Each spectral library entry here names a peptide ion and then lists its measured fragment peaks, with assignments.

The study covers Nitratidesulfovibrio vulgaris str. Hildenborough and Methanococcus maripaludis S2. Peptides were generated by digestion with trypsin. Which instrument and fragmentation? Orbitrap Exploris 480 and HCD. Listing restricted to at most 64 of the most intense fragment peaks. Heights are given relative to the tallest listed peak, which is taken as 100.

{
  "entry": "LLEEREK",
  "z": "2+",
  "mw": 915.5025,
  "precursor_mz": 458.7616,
  "mz_array": [110.072, 129.102, 130.087, 147.114, 175.120, 199.181, 215.141, 227.176, 243.137, 271.180, 336.671, 345.677, 402.218, 415.197, 432.259, 433.205, 449.757, 543.291, 544.244, 561.302, 562.238, 672.334, 673.322, 675.335, 690.345, 742.416, 767.405, 770.407, 785.417, 786.410, 787.451, 788.418, 803.430, 813.408],
  "intensity_array": [1, 3, 1, 2, 3, 46, 1, 13, 1, 2, 3, 5, 22, 2, 5, 2, 2, 2, 2, 19, 7, 11, 5, 4, 100, 1, 1, 3, 2, 2, 1, 3, 45, 2],
  "label": ["", "y_1-H2O", "y_1-NH3", "y_1", "", "a_2", "int. LE-CO", "b_2", "int. LE", "", "y_5-H2O++", "y_5++", "y_6++", "int. EER", "y_3", "", "parent-H2O++", "y_4-H2O", "", "y_4", "", "y_5-H2O", "y_5-NH3", "", "y_5", "a_6", "", "b_6", "y_6-H2O", "y_6-NH3", "", "", "y_6", ""]
}
P(correct): 99%

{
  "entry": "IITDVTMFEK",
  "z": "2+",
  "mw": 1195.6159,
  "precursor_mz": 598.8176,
  "mz_array": [102.056, 104.053, 107.832, 110.072, 120.081, 129.102, 132.102, 136.076, 143.119, 147.113, 171.150, 173.130, 175.120, 186.124, 187.109, 199.181, 201.088, 201.125, 215.140, 217.083, 219.151, 227.176, 247.145, 258.147, 276.158, 301.188, 316.153, 361.190, 399.189, 417.200, 423.226, 472.242, 501.314, 530.230, 533.281, 533.767, 539.297, 548.239, 554.262, 555.276, 589.811, 625.319, 655.310, 668.381, 677.301, 689.402, 695.312, 717.926, 743.447, 754.380, 781.407, 838.430, 847.465, 849.479, 869.410, 881.488, 952.452, 960.538, 969.482, 970.459, 980.440, 1065.553, 1067.560, 1083.538],
  "intensity_array": [3, 2, 3, 3, 16, 27, 4, 3, 2, 6, 4, 3, 4, 3, 2, 69, 3, 2, 4, 3, 4, 22, 2, 2, 5, 5, 4, 3, 5, 4, 15, 2, 3, 5, 5, 3, 2, 4, 11, 3, 6, 3, 17, 4, 3, 3, 4, 3, 3, 15, 2, 5, 3, 3, 14, 2, 4, 2, 3, 100, 4, 4, 2, 13],
  "label": ["immonium E", "immonium M", "", "", "immonium F", "y_1-H2O", "", "", "", "y_1", "", "int. VT-CO", "", "", "", "a_2", "", "int. VT", "int. IT", "int. TD", "", "b_2", "", "y_2-H2O", "y_2", "", "int. TDV", "", "", "int. TDVT", "y_3", "", "", "", "", "y_9-NH3++", "", "", "y_4", "", "parent-H2O++", "", "y_5", "", "", "", "", "", "", "y_6", "", "", "", "", "y_7", "", "y_8-H2O", "", "", "y_8", "", "", "", "y_9"]
}
P(correct): 99%

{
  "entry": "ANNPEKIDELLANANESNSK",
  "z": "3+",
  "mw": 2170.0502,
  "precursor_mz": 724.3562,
  "mz_array": [102.055, 110.071, 129.102, 141.067, 147.113, 158.092, 169.061, 186.088, 217.137, 234.146, 283.105, 300.130, 348.189, 355.198, 358.162, 403.201, 435.221, 506.241, 526.226, 540.273, 546.256, 548.786, 562.783, 564.262, 599.342, 601.852, 617.335, 619.331, 661.278, 678.306, 704.370, 705.374, 712.346, 747.386, 749.344, 759.322, 767.407, 817.457, 818.457, 825.438, 826.419, 846.360, 863.388, 874.351, 882.436, 917.399, 930.540, 931.544, 934.425, 936.465, 938.526, 939.489, 945.399, 975.004, 993.493, 994.452, 1009.555, 1011.476, 1030.485, 1047.507, 1107.536, 1124.561, 1202.695, 1237.650],
  "intensity_array": [6, 6, 31, 7, 7, 8, 9, 40, 8, 8, 6, 16, 10, 10, 7, 6, 27, 20, 8, 6, 8, 13, 20, 17, 8, 8, 8, 8, 6, 51, 10, 10, 16, 10, 48, 7, 11, 10, 12, 28, 12, 20, 88, 7, 11, 27, 10, 15, 100, 11, 10, 13, 6, 7, 7, 9, 7, 73, 11, 30, 10, 75, 9, 9],
  "label": ["immonium E", "", "y_1-H2O", "", "y_1", "a_2", "b_2-NH3", "b_2", "", "y_2", "b_3-NH3", "b_3", "y_3", "int. PEK", "int. IDE", "", "y_4", "b_9++", "b_5", "", "y_5-H2O", "", "b_10++", "y_5", "", "", "", "b_11++", "y_6-NH3", "y_6", "", "", "", "b_14++", "y_7", "", "b_7", "", "", "", "", "y_8-NH3", "y_8", "", "b_8", "y_9-NH3", "", "", "y_9", "y_17++", "", "", "", "", "y_18++", "b_9-NH3", "", "b_9", "y_10-NH3", "y_10", "b_10-NH3", "b_10", "", "b_11"]
}
P(correct): 99%